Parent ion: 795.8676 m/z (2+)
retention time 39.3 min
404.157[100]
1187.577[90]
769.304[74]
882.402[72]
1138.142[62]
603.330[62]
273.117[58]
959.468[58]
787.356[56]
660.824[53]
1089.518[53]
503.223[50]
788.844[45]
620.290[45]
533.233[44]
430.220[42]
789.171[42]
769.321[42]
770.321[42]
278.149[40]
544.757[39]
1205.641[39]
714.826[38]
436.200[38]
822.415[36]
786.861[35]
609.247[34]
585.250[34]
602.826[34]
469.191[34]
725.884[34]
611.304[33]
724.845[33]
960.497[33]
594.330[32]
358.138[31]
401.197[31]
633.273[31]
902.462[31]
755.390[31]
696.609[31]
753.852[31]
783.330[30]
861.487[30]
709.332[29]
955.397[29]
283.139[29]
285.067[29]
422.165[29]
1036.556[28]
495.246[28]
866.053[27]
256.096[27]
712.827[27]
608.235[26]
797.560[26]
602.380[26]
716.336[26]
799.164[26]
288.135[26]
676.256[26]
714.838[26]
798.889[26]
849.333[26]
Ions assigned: y2 = 278.149, y6 = 709.332, y7 = 822.415, y8 = 959.468, y9²⁺ = 544.757, y10 = 1187.577, b3 = 273.117, b4 = 404.157, b5 = 503.223, b7 = 769.321, b8 = 882.402, y12-H2O²⁺ = 714.838, precursor-H2O²⁺ = 786.861, precursor-NH3²⁺ = 787.356, b7 13C = 770.321
Best candidate: SGQMVEHLMNSVMK
Match confidence: very high, 99%
Other candidates: none
Mods: none; Molecular formula: C65H111N19O21S3; Calculated monoisotopic mass: 1589.7364 Da; Precursor error: -9.9 ppm; Bond coverage: 7 of 13; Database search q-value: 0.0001; Stretches of unproven order: S1-Q3, M9-V12, M13-K14

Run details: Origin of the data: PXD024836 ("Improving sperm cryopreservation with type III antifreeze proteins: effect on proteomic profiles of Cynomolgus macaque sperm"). The sample: organism: Macaca fascicularis; material: sperm. Enzymatic digestion was performed using trypsin. Instrument for these spectra: timsTOF Pro.